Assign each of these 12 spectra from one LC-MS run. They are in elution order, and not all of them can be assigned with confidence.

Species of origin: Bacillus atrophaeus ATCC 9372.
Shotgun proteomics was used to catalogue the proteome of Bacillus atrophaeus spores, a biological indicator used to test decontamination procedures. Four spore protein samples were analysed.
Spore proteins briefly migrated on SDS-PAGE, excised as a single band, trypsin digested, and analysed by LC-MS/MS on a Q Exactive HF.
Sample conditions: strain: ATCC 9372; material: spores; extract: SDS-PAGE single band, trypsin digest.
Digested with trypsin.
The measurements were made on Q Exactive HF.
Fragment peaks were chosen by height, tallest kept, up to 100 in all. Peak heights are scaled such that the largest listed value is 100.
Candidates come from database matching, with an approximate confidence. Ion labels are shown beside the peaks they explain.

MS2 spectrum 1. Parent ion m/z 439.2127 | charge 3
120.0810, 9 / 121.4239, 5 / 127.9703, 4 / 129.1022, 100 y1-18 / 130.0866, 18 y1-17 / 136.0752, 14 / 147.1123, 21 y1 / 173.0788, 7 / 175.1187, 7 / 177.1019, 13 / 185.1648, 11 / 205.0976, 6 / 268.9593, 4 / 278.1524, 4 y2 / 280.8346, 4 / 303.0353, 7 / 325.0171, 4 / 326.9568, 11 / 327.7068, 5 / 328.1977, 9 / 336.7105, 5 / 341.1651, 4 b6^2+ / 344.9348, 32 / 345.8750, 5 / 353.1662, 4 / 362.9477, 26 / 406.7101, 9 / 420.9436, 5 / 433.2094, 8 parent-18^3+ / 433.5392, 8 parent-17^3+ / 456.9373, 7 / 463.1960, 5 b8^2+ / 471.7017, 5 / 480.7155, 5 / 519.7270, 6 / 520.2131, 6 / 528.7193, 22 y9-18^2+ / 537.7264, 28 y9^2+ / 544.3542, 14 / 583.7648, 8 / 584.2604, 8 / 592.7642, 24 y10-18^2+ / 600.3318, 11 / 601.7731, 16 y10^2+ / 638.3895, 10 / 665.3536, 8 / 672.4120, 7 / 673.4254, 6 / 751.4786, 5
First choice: LKDASKEDIMK plus a calcium ion in place of two protons (+37.947 Da), site not determined, highly likely, 90%

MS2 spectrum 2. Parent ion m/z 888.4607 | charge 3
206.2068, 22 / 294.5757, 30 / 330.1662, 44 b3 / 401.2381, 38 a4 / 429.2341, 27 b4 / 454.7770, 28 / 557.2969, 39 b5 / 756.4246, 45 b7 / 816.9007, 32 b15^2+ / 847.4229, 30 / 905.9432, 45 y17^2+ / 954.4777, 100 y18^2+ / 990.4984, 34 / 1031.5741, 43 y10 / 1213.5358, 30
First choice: ITDVQKAPN[+0.9840]GQNVHEGLVESGTLQK, about even, 60%; or ITDVQKAPNGQN[+0.9840]VHEGLVESGTLQK, less likely, 15%; or ITDVQKAPNGQ[+0.9840]NVHEGLVESGTLQK, less likely, 5%

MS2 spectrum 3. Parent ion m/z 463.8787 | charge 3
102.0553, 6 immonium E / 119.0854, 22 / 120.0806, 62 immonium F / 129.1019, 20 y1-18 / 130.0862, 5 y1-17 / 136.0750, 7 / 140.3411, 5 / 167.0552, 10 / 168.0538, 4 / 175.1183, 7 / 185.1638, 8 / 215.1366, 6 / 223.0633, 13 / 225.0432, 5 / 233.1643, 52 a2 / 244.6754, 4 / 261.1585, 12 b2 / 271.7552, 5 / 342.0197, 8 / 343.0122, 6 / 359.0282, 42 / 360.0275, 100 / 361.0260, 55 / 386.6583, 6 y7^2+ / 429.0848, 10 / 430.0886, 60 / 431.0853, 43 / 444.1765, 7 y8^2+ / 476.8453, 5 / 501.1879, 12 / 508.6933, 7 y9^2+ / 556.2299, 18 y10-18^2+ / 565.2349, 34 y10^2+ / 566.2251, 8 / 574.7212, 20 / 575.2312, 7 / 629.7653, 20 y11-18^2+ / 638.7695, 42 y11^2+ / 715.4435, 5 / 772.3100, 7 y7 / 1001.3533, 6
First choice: LFIEDSGELNSK plus a calcium ion in place of two protons (+37.947 Da), site not determined, about even, 40%

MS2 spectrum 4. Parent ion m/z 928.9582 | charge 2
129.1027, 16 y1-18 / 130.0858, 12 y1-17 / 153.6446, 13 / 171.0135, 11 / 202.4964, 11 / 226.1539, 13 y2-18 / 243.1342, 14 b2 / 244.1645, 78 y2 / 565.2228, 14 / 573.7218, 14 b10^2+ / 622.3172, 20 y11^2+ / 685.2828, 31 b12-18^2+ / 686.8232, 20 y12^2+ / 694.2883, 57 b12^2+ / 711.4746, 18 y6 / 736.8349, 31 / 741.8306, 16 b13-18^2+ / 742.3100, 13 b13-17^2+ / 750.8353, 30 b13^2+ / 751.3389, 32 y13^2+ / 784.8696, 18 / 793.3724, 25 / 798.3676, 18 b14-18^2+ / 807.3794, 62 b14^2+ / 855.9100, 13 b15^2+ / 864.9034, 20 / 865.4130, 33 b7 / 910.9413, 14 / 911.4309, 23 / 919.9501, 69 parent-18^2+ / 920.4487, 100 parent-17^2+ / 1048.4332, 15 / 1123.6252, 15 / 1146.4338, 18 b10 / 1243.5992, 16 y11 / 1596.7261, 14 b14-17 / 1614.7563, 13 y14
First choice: ELLEEHNAGDIQIIPK, carrying a calcium ion in place of two protons (+37.947 Da) at an undetermined site, highly likely, 90%

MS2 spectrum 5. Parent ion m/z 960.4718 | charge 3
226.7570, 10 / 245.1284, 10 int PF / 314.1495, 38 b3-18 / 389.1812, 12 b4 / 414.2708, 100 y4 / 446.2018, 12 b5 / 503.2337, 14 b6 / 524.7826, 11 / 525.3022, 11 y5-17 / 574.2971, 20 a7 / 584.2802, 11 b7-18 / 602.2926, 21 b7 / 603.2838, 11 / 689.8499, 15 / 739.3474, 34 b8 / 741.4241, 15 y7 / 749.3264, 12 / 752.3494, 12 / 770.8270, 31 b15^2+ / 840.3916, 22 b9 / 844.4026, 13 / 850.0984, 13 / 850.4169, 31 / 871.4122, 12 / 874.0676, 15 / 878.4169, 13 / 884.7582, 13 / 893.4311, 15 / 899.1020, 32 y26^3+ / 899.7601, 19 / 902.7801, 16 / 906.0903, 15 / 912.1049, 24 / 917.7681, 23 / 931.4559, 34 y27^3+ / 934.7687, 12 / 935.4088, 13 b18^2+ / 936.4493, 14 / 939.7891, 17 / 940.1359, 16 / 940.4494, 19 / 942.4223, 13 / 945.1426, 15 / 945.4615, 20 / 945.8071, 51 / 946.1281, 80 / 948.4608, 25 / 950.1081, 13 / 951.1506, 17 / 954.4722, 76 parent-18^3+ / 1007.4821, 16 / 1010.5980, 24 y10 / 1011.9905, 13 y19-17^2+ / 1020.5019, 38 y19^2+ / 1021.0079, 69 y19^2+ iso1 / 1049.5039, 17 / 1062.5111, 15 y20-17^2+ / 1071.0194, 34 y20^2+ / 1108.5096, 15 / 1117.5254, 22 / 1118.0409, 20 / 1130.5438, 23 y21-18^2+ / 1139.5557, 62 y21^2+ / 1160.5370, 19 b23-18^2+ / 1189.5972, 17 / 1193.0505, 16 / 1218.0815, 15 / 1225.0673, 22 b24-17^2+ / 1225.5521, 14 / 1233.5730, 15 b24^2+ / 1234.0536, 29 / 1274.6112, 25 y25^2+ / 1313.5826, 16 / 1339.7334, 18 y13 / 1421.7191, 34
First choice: SPFGGGVHTPELHADSLEGLVAQQPGLK and a calcium ion in place of two protons (+37.947 Da), position not fixed by the fragments, about even, 40%

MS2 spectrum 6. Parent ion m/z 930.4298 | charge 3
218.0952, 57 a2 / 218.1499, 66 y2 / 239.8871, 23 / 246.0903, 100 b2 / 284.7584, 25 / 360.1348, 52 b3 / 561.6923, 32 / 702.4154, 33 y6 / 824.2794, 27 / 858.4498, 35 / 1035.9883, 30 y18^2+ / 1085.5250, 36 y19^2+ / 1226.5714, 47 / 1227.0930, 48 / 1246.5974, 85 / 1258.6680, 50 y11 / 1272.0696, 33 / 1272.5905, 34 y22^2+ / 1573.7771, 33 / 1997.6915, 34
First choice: NMNMEVN[+0.9840]NHMAMIEENAIKQLDAK, about even, 45%; or NMNMEVNN[+0.9840]HMAMIEENAIKQLDAK, about even, 40%

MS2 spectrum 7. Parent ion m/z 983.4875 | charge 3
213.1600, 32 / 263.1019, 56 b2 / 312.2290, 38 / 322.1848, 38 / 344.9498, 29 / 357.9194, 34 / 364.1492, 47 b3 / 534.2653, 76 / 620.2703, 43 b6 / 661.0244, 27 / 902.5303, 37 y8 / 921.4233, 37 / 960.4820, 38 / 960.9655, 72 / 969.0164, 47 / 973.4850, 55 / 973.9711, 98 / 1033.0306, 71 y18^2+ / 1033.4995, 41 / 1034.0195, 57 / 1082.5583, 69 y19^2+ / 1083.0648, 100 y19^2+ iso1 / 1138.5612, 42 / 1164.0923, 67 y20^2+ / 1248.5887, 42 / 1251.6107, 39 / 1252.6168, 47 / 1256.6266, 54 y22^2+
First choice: FDTAGQYVEDDDFVKGEKGEFPIIVK at M+2, highly likely, 90%

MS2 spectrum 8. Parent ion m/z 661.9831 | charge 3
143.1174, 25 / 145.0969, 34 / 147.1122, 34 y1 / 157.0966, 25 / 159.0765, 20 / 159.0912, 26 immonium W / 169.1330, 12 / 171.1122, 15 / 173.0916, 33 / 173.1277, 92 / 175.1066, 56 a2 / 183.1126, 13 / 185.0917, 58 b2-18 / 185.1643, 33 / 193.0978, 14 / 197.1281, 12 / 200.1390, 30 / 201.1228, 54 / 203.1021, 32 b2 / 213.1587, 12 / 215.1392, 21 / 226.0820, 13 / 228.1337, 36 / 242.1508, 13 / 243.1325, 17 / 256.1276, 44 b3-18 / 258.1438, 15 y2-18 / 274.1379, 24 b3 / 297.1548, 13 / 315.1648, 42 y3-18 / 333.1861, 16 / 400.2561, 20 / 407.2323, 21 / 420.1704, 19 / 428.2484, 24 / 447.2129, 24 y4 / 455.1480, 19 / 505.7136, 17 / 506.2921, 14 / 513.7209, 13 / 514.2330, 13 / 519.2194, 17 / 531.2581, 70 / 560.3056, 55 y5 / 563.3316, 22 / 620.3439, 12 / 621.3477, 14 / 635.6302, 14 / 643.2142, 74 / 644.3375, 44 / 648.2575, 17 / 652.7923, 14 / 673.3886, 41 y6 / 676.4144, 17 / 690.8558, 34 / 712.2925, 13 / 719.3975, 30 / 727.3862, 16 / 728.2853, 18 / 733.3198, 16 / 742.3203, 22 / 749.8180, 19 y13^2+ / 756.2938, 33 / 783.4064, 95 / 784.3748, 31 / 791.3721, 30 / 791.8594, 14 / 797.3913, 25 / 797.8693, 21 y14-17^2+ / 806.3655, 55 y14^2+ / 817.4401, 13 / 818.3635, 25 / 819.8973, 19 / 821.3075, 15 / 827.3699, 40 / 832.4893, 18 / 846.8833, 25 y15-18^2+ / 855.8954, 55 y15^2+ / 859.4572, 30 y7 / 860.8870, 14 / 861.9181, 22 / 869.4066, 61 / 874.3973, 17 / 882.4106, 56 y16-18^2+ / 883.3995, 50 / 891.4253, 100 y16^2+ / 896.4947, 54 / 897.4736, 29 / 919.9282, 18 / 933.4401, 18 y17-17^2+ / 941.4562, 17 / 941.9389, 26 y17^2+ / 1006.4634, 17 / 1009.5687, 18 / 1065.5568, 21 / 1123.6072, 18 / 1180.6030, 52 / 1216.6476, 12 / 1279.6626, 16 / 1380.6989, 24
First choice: TTAVLNEEGTAWILNGEK and a calcium ion in place of two protons (+37.947 Da), position not fixed by the fragments, highly likely, 90%

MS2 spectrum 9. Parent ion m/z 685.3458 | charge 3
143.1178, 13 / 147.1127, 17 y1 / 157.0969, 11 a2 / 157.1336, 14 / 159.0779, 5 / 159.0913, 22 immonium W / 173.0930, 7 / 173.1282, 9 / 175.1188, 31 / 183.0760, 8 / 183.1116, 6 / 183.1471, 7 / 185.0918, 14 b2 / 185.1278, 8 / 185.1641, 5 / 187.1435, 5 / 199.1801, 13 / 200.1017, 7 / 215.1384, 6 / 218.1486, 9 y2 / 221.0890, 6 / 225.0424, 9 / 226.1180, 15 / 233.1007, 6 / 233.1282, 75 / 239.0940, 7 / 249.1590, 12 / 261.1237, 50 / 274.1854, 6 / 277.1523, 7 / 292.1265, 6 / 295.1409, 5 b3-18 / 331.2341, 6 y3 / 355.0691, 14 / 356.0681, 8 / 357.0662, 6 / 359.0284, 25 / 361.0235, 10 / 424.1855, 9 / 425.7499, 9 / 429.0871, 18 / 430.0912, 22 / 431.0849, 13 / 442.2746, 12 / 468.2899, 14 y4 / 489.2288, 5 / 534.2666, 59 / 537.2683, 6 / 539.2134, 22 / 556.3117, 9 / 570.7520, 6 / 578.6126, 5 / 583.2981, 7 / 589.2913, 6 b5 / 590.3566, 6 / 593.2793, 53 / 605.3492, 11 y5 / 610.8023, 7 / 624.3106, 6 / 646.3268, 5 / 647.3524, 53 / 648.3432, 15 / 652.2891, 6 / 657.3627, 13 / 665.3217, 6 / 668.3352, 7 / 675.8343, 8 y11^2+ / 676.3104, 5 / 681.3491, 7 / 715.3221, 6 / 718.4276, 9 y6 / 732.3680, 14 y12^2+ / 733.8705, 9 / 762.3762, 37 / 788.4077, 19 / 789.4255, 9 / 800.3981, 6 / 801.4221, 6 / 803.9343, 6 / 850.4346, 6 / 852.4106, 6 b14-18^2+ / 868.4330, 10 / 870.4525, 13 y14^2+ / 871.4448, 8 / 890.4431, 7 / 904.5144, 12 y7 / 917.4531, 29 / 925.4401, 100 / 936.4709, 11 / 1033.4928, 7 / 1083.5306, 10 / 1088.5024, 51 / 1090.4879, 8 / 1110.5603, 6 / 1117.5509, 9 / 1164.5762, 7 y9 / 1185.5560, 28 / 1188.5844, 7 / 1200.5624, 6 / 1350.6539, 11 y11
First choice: SPQYILGEMEWLHHLAK at M+2, about even, 55%; or SPQ[+0.9840]YILGEMEWLHHLAK at M+1, less likely, 35%

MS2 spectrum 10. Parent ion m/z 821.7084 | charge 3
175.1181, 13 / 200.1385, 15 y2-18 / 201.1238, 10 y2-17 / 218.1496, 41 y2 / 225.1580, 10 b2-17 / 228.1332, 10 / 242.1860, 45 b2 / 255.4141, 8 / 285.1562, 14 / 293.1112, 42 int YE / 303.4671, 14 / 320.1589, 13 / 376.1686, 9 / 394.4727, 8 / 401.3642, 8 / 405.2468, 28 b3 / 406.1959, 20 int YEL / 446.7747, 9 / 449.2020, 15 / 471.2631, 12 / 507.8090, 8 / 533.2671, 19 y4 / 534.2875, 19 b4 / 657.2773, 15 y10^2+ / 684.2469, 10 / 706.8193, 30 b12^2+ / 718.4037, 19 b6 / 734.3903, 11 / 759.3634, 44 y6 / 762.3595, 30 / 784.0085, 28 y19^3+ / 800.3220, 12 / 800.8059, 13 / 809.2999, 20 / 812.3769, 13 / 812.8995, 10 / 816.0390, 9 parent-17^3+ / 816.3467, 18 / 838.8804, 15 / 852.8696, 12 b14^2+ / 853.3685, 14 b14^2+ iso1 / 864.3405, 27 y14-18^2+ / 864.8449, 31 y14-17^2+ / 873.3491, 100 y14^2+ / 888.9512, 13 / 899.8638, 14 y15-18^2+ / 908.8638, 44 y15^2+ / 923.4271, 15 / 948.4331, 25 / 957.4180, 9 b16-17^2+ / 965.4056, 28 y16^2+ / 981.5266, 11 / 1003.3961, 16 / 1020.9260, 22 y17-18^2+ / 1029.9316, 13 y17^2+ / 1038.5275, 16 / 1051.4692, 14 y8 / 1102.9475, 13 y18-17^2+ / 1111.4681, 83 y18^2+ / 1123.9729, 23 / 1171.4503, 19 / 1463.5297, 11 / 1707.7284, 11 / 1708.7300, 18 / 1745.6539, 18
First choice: LKYELAPPEAFDEYPEWEAK plus a calcium ion in place of two protons (+37.947 Da), site not determined, highly likely, 90%

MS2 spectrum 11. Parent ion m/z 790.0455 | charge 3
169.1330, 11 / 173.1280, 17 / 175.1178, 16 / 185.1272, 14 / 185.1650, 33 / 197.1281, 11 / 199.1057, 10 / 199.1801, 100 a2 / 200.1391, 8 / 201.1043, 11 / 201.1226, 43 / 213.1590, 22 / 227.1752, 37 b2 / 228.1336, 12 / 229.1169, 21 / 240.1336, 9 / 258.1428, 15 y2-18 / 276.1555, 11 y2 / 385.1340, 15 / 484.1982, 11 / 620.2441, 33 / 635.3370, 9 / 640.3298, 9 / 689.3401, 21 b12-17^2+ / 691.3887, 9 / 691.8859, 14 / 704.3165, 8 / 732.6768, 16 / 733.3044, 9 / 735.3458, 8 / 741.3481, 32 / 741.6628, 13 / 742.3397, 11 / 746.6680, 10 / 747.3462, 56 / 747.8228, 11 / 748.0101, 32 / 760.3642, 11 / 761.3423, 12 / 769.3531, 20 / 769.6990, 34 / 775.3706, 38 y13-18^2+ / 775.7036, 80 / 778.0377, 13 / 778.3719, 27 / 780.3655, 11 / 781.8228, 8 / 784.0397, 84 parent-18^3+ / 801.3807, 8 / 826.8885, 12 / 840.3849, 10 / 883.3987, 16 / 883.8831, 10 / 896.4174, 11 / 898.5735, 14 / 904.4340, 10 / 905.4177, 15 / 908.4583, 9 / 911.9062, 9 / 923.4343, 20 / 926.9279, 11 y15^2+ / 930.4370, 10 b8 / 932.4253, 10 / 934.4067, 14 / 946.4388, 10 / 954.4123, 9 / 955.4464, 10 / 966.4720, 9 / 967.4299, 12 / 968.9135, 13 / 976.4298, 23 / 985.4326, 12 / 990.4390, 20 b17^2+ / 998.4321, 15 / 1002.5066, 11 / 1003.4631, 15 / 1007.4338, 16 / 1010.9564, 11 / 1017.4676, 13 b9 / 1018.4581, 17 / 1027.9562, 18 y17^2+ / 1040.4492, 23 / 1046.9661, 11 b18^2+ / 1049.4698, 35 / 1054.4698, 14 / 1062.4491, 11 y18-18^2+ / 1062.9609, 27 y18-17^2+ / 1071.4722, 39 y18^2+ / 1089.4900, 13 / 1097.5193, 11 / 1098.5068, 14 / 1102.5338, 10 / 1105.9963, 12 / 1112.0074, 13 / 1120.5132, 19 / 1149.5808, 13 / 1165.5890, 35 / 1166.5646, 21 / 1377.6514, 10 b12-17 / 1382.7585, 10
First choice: LLSSDERESITYEFTGLLEK, carrying a calcium ion in place of two protons (+37.947 Da) at an undetermined site, about even, 40%

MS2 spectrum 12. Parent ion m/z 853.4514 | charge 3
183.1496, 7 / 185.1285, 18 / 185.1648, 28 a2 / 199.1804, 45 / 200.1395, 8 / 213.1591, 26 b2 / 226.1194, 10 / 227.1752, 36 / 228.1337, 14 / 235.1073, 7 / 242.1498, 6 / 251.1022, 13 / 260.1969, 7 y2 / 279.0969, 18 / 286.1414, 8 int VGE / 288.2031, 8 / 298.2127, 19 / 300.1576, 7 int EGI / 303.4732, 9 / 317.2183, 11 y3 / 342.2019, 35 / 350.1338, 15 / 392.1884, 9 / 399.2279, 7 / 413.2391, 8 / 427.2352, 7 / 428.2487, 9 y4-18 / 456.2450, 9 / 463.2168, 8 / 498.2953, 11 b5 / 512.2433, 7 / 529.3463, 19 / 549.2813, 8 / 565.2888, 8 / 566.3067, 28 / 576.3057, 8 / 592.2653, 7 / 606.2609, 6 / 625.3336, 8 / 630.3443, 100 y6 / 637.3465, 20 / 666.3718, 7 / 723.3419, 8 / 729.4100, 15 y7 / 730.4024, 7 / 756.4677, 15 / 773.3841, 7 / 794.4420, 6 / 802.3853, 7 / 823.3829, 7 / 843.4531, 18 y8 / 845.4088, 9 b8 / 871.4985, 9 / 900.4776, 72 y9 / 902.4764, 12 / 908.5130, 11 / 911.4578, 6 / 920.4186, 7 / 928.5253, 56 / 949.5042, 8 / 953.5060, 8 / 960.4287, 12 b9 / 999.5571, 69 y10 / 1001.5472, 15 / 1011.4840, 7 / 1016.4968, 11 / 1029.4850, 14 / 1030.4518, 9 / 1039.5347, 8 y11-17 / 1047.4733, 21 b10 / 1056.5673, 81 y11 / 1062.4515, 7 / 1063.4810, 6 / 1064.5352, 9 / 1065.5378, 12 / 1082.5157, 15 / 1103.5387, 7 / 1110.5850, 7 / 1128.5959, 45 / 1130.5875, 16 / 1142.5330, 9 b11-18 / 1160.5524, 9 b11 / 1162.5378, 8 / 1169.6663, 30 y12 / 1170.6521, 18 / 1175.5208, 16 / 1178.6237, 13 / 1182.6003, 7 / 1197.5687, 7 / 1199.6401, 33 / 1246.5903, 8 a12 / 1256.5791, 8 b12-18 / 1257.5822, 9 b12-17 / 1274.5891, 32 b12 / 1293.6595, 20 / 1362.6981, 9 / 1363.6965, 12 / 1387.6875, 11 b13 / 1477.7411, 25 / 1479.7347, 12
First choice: VIVGEMTDDSLNIIGVGNVPSEGIK at M+2, almost certain, 99%